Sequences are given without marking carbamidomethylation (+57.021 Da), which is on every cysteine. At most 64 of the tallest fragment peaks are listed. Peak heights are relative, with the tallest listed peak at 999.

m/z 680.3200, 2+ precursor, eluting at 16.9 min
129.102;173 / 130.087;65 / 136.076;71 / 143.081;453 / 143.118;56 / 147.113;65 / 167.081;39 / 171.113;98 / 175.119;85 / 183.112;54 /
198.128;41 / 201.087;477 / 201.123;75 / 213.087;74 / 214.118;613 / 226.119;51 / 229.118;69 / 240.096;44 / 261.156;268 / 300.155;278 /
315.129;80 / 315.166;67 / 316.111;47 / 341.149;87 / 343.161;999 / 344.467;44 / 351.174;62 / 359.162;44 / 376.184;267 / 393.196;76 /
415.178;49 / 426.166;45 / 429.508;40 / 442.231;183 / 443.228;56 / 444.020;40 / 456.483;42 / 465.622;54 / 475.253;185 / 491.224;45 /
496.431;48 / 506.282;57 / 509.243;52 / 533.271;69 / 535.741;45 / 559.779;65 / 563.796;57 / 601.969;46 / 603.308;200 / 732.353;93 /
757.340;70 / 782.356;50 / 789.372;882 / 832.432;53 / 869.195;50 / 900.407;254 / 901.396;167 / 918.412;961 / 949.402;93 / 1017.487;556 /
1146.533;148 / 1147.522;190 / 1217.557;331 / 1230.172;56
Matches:
* [Carbamyl]-VAEVEGEQVDNK (99%)
Molecular formula: C55H90N16O24
Protein: Mitochondrial proton/calcium exchanger protein (LETM1, O95202)
Observed mass: 1358.625 Da
Assignments: y1-H2O+ at 129.102, y1-NH3+ at 130.087, b1+ at 143.081, y1+ at 147.113, int. AE at 201.087, int. EV-CO at 201.123, b2+ at 214.118, int. EV at 229.118, y2+ at 261.156, int. AEV at 300.155, int. GEQ at 315.129, a3+ at 315.166, int. EGE at 316.111, b3+ at 343.161, y3-NH3+ at 359.162, y3+ at 376.184, b4+ at 442.231, y4+ at 475.253, y9++ at 509.243, y5+ at 603.308, y6+ at 732.353, b7+ at 757.340, y7+ at 789.372, y8-H2O+ at 900.407, y8-NH3+ at 901.396, y8+ at 918.412, y9+ at 1017.487, y10+ at 1146.533, y11+ at 1217.557

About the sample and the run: The origin of the sample is Homo sapiens. Experimental condition: run type: fraction series; strain: HEK293; material: cells; fraction: 02. The peptides result from digestion with trypsin. Fragmentation by HCD.